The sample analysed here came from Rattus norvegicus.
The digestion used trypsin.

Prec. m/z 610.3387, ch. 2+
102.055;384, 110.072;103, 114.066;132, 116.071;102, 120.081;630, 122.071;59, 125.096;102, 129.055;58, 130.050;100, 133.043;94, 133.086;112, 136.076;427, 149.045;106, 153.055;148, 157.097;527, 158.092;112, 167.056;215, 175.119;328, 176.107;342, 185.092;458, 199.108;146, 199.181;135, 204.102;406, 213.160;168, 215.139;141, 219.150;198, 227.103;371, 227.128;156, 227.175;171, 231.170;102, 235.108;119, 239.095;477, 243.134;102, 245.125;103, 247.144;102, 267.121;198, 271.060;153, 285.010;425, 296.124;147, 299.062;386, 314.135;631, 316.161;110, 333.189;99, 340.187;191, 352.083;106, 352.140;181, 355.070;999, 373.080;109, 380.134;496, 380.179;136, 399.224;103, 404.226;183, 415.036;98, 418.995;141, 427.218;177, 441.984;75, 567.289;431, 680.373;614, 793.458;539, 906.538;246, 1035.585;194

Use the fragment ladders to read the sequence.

From precursor m/z 610.3387 and charge 2+, the neutral mass comes to 1218.663 Da.

y ions, from the C-terminus, starting at water plus a proton (19.018):
y1 175.119: +156.101 = R
y3 333.189: +158.070 = a gap (could be A + S, or G + T, in either order)
y4 404.226: +71.037 = A
y5 567.289: +163.063 = Y
y6 680.373: +113.084 = L/I
y7 793.458: +113.085 = L/I
y8 906.538: +113.080 = L/I
y9 1035.585: +129.047 = maybe E
Last y ion to MH+: 184.09 = a gap (could be P + S, in either order)

Here is the b series, read from the N-terminus and starting from a proton (1.007):
b2 185.092: +184.085 = a gap (could be P + S, in either order)
b3 314.135: +129.043 = maybe E
b4 427.218: +113.083 = L/I

The steps fix <184.085><129.043>LLLYA<158.070>R, where a mass stands for residues that they leave open. L stands for leucine or isoleucine, which have the same mass.

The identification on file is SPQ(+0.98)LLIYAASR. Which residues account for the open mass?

The gap of 184.085 is SP, calculated 184.085.
The gap of 129.043 is Q(+0.98), calculated 129.043.
The gap of 158.070 is AS, calculated 158.069.
Its calculated mass is 1218.661 Da, and the precursor gives 1218.663.

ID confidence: near certain
Identified fragments: immonium Y = 136.076, a2 = 157.097, y1-NH3 = 158.092, y1 = 175.119, b2 = 185.092, y2-NH3 = 245.125, b3-H2O = 296.124, b3 = 314.135, y3-NH3 = 316.161, y3 = 333.189, internal-PQ(+0.98)L = 340.187, a4 = 399.224, y4 = 404.226, b4 = 427.218, y5 = 567.289, y6 = 680.373, y7 = 793.458, y8 = 906.538, y9 = 1035.585